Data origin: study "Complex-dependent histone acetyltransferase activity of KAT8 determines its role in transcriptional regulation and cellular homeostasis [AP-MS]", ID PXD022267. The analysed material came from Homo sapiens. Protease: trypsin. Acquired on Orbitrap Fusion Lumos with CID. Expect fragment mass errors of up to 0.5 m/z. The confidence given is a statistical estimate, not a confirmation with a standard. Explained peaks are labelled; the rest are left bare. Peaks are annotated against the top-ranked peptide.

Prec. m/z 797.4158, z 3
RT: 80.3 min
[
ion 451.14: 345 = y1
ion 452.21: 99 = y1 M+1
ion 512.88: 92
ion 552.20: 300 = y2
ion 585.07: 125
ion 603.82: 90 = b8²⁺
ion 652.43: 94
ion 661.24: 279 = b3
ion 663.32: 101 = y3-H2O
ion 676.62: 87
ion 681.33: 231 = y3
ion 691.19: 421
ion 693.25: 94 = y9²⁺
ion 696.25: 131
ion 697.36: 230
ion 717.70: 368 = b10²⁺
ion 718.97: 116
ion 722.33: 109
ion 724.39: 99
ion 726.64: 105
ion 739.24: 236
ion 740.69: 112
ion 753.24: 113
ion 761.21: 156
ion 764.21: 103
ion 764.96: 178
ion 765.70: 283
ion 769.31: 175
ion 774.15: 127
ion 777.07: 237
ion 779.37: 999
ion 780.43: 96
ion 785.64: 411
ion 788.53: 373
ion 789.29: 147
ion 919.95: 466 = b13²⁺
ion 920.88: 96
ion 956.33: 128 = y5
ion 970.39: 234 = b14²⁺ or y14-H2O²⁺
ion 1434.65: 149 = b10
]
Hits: {"[TMTpro]-QDIQTDNSDIFQETK[TMTpro]": 0.99}
Modifications: a TMTpro tag on the N-terminus and a TMTpro tag on K15 | Theoretical neutral mass: 2389.2258 Da | Mass error: -0.1 ppm | Bonds covered: 7 of 14 | Protein match: Thyroid receptor-interacting protein 11 (TRIP11, Q15643) | Taxon: Homo sapiens